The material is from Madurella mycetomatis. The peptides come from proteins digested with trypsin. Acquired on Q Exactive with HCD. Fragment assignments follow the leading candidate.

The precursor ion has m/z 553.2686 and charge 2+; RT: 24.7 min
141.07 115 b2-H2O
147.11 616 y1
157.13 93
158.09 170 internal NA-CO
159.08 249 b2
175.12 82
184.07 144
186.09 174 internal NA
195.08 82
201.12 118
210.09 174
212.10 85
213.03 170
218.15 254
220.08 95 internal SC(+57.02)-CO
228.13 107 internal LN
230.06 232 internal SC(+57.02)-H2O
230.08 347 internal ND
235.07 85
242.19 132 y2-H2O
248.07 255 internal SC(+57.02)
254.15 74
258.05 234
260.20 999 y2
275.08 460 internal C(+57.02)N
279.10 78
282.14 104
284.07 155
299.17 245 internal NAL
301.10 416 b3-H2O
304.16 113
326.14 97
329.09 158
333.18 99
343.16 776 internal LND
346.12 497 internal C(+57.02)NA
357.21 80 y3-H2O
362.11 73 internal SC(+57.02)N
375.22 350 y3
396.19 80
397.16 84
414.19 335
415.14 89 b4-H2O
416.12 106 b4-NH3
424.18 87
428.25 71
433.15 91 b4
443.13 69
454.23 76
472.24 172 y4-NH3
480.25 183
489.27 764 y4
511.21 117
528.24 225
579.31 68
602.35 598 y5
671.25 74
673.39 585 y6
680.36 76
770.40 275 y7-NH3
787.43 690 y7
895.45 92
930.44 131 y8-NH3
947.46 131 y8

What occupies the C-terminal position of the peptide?
Lysine [K].

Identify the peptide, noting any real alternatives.
#1 ASC(+57.02)NALNDLK [99%]

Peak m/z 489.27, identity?
m/z 489.27 corresponds to y4, i.e. the last 4 residues (NDLK), charge 1+.

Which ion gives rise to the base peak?
The peak at m/z 260.20 is the ion y2, which here means the last 2 residues (LK), charge 1+.

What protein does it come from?
Heat shock protein 60 (MMYC01_201385, A0A175WCI9), residues 449 to 458.

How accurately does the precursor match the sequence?
Calculation gives m/z 553.2690, hence an error of -0.6 ppm.